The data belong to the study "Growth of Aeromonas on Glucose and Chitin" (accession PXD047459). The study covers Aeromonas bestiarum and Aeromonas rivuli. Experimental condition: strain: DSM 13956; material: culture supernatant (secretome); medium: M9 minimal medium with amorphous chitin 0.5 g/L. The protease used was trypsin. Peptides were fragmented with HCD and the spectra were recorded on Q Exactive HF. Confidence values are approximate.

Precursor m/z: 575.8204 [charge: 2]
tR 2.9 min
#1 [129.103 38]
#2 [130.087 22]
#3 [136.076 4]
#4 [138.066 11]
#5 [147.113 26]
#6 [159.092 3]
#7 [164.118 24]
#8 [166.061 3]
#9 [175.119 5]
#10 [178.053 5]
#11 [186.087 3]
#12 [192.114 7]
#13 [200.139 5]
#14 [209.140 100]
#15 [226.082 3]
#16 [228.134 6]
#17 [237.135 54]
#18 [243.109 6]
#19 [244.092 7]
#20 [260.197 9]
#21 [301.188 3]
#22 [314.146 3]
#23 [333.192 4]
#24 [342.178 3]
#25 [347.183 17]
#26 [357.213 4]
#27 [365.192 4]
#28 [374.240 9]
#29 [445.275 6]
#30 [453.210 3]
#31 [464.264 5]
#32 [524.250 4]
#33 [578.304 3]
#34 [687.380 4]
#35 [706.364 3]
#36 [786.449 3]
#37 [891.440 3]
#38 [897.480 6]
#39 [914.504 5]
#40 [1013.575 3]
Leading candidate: HVQVNQANLK
How sure: confident, 99%
Alternative assignments: none
Mods: none
Theoretical neutral mass: 1149.6255 Da
Precursor mass error: +0.7 ppm
Bonds covered: 9 of 9
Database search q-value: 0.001
Residues whose order the peaks leave open: none
Fragment assignments:
  129.103 y1-H2O+
  130.087 y1-NH3+
  147.113 y1+
  186.087 AN internal
  200.139 VQ-CO internal
  209.140 a2+
  228.134 VQ internal
  237.135 b2+
  243.109 NQ internal
  260.197 y2+
  314.146 NQA internal
  342.178 QVN internal
  347.183 b3-H2O+
  357.213 y3-NH3+
  365.192 b3+
  374.240 y3+
  445.275 y4+
  464.264 b4+
  578.304 b5+
  687.380 y6+
  706.364 b6+
  786.449 y7+
  891.440 b8+
  897.480 y8-NH3+
  914.504 y8+
  1013.575 y9+